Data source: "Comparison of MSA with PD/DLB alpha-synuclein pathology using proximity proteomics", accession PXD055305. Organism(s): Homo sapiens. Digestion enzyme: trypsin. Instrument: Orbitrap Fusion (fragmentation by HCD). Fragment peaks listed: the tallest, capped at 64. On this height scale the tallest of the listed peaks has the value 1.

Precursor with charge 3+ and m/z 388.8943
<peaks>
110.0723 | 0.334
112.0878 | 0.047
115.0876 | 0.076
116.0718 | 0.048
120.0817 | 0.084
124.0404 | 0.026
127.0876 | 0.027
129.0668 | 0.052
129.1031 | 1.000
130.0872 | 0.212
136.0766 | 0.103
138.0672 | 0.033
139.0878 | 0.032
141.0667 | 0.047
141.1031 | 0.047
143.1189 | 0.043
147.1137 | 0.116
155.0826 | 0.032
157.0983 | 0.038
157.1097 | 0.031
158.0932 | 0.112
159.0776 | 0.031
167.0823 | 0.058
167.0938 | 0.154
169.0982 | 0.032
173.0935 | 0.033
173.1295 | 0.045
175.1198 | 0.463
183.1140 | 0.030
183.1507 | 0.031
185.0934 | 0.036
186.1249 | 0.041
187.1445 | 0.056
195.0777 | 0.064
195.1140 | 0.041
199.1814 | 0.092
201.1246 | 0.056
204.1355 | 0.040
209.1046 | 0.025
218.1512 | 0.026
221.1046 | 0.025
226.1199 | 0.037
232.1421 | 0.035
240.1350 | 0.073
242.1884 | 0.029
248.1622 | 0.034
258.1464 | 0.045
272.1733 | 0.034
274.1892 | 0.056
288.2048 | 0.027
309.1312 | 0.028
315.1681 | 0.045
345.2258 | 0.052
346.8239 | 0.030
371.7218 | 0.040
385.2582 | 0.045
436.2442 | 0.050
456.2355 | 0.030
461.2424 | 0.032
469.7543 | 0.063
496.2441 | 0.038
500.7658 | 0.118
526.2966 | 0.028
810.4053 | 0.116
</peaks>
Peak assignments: y1 at 147.1137; y2^2+ at 167.0938; y3 at 496.2441; y6 at 810.4053; y7^2+ at 469.7543; y8^2+ at 526.2966; y1-18 at 129.1031; y1-17 at 130.0872; y2-18 at 315.1681; y7-17^2+ at 461.2424; a2 at 199.1814; immonium Y at 136.0766
Candidate: LIKGEKYE[Carbamidomethyl]K
Confidence in the match: likely, 70%
Close rivals: n/a
Observed mass: 1163.661 Da